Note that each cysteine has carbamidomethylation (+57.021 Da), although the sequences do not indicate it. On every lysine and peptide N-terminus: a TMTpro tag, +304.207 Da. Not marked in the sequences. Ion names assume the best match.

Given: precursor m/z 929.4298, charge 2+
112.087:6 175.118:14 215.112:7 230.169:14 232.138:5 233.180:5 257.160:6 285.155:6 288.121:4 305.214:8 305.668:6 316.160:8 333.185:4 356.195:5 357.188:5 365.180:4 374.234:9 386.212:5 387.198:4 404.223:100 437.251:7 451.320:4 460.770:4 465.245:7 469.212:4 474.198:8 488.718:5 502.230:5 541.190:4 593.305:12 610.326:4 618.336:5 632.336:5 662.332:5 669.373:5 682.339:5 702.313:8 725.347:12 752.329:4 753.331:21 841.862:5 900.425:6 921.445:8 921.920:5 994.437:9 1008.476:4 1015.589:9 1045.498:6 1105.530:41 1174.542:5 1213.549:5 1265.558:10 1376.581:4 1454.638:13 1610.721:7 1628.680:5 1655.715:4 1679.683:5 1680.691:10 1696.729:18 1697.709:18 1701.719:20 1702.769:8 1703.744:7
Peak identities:
y1 +R	175.118
y2 +G	232.138
y3 +T	333.185
y4 +A	404.223
y6 +LD	632.336
y9 +GMT	921.445
y10 +S	1008.476
y11 +P	1105.530
y12 +C	1265.558
b1 +C	465.245
b2 +Q	593.305
b3 +C	753.331
b6 +PSG	994.437
b10	1454.638
y2-NH3	215.112
y3-NH3	316.160
y4-H2O	386.212
y4-NH3	387.198
y5-NH3	502.230
y13-NH3	1376.581
a1	437.251
a3	725.347
int DAT	288.121
int PSGMT	474.198
Imm-R-NH3	112.087
intact tag	305.214
What it could be:
1) CQCPSGMTLDATGR 0.99
Modifications: only the fixed ones; Theoretical neutral mass: 1856.8504 Da; Mass error: -2.9 ppm; Backbone bonds with an ion: 11 of 13; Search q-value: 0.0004; Protein match: Fibrillin-1 (FBN1, P35555); Position in protein: 935-948; Residues whose order the peaks leave open: M7-T8, L9-D10

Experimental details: Sample from Homo sapiens. Peptides were generated by digestion with trypsin. MS/MS on Orbitrap Astral, fragmentation by HCD.